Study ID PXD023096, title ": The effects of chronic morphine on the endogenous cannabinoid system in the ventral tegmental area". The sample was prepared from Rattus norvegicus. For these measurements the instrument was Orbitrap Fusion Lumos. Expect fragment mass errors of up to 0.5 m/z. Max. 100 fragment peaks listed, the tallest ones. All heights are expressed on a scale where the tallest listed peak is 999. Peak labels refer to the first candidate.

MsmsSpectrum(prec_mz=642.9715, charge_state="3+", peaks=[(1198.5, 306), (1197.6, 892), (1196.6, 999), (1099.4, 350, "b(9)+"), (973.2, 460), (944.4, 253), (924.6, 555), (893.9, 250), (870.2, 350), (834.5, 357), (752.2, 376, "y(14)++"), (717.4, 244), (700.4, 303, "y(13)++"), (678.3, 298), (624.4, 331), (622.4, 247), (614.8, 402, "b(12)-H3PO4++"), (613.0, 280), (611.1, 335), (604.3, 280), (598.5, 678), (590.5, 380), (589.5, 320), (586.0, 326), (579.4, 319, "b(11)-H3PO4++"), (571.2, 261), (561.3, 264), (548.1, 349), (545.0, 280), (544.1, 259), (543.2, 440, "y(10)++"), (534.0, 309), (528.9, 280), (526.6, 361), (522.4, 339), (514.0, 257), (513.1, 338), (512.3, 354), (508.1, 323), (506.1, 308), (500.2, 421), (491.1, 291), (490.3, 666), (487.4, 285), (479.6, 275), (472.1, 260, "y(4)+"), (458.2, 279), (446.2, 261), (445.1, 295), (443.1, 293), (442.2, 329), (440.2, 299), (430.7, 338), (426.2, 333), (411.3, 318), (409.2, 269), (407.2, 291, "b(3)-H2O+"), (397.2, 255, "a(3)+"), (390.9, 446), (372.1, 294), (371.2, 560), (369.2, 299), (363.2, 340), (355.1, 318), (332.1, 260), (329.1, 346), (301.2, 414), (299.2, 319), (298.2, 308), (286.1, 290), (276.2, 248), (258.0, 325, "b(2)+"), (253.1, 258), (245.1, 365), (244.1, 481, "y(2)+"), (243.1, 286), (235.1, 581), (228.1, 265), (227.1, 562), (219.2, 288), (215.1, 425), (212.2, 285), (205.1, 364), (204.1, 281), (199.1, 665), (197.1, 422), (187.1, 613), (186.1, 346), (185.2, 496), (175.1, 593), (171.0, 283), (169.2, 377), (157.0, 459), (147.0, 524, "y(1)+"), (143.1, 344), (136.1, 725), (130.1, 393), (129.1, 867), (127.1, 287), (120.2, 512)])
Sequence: KES[+79.9663]CSNLRTVGAEVEPK
Confidence: high
Alternatives: KESCSNLRT[+79.9663]VGAEVEPK (very low); KESCS[+79.9663]NLRTVGAEVEPK (very low)
Positional isomers that this scan does not fully resolve.
Monoisotopic mass: 1925.8918 Da | Error: +0.5 ppm | Share of listed intensity explained: 12% | Stretches of unproven order: K1-E2, S5-L7, R8-T9, V10-E13, V14-E15